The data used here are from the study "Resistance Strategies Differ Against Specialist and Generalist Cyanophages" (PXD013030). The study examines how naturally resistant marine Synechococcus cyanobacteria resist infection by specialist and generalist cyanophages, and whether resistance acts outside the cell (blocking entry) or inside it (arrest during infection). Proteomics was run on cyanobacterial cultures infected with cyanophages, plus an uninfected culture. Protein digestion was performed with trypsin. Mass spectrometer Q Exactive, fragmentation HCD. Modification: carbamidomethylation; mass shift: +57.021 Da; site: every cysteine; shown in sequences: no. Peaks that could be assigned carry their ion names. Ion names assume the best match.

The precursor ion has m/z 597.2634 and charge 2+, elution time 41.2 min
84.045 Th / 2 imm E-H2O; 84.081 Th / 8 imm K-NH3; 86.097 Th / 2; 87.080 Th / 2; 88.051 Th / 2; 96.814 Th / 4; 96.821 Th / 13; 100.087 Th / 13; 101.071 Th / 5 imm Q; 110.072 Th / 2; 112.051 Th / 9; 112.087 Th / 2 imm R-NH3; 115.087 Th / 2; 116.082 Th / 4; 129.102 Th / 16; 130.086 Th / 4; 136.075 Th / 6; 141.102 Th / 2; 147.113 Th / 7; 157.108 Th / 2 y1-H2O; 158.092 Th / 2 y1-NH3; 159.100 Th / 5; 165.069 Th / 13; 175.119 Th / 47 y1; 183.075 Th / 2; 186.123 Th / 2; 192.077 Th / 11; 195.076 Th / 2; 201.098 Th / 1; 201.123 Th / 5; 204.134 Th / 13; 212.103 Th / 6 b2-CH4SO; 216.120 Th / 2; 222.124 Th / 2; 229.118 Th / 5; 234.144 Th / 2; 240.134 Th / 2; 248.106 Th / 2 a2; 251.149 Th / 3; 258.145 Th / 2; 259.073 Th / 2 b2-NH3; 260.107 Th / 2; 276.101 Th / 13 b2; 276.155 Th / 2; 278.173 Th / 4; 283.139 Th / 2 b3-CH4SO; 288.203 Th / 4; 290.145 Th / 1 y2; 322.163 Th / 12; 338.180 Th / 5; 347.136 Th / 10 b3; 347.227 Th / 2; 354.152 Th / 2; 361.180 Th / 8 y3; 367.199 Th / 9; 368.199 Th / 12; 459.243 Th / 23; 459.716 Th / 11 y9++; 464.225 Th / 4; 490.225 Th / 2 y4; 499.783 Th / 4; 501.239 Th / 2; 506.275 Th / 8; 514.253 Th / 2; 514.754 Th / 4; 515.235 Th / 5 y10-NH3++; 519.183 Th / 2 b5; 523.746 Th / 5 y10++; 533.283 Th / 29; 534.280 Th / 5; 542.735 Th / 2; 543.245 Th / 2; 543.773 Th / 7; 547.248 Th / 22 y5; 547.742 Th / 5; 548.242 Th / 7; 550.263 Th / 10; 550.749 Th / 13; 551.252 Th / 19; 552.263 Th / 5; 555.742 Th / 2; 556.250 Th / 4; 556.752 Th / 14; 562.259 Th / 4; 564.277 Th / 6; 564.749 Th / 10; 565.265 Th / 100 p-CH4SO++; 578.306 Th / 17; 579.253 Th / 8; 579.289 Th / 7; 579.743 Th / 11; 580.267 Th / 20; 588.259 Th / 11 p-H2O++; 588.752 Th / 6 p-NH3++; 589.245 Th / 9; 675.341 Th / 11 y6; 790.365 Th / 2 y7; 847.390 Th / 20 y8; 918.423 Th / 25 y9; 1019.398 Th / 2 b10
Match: M(ox)QAGDKGEADR (confidence 99%)
Modified residues: oxidation on M1
Mass error: -1.7 ppm
Observed mass: 1192.512 Da